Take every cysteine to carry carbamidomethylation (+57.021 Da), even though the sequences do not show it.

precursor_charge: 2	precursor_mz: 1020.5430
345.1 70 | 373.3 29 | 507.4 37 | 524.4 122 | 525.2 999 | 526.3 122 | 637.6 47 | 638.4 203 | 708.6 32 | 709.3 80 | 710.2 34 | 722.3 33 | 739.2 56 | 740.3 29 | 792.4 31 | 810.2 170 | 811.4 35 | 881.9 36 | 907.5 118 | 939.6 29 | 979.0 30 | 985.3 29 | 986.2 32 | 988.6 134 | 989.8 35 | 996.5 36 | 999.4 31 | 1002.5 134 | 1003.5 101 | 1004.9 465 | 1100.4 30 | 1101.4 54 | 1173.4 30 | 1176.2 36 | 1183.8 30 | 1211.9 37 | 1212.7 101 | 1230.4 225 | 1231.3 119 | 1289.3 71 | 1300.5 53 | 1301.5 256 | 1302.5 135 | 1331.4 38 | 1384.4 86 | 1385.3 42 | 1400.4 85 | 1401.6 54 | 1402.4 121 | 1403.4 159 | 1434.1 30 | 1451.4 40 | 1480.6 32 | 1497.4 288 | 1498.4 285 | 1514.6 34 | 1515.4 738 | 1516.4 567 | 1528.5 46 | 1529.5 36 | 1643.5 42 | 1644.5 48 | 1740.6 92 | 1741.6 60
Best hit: IIGLDQVAGM(+15.99)SETALPGAFK(+6.02)
ID confidence: very strong
Modified residues: oxidation on M10 and a heavy SILAC label on K20
Chemical formula: C84[13C]6H148N22O29S
Precursor mass error: +0.5 ppm
Intensity explained: 68%
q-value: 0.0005
Protein's organism: Mus musculus
Observed mass: 2039.071 Da
What each peak is:
y5: 525.2
y6 +L: 638.4
y7 +A: 709.3
y11: 1173.4
y13 +AG: 1301.5
y14 +V: 1400.4
y15 +Q: 1528.5
y16 +D: 1643.5
y18^2+ +GL: 907.5
b7: 739.2
b11: 1101.4
b13 +ET: 1331.4
b14 +A: 1402.4
b15 +L: 1515.4
b18 +PGA: 1740.6
b7-17: 722.3
b14-18: 1384.4
b15-18: 1497.4
y8 or b8: 810.2
y12 or b12: 1230.4
y5 M+1: 526.3
y7 M+1: 710.2
b7 M+1: 740.3
y13 M+1: 1302.5
b15-18 M+1: 1498.4
b15 M+1: 1516.4
y15 M+1: 1529.5
y16 M+1: 1644.5
b18 M+1: 1741.6

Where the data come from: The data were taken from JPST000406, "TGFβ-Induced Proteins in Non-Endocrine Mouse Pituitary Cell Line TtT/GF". organism=Mus musculus. Conditions of this sample: strain: TtT/GF; material: cultured cells; silac mix: vehicle (light) and TGFβ (heavy); fraction: fraction 4. enzyme=trypsin. Mass spectrometer used: LTQ Orbitrap. Fragment masses are of low resolution, good to about 0.5 m/z.